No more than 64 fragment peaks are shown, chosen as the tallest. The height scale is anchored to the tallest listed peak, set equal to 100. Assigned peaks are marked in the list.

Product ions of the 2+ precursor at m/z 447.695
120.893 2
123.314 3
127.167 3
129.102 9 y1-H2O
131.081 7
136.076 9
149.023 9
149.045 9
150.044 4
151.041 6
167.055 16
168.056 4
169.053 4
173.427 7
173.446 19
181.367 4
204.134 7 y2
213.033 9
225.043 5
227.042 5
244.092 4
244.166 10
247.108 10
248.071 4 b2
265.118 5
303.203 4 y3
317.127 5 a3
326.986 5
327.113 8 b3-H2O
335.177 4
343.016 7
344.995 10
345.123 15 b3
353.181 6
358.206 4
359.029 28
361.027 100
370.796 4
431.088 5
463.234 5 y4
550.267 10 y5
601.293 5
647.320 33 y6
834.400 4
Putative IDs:
- SC(cam)PSC(cam)VGK (prob. 99%)
Modifications: carbamidomethylation on C2 and carbamidomethylation on C5 | Explained intensity: 23% | Bonds covered: 5 of 7 | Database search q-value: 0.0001 | Protein's organism: Mus musculus | Observed mass: 893.375 Da | Order taken from the database: S1-C2, G7-K8

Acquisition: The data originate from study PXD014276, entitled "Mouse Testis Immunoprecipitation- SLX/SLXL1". Material from Mus musculus was analysed. Enzyme: trypsin. Fragmentation | HCD.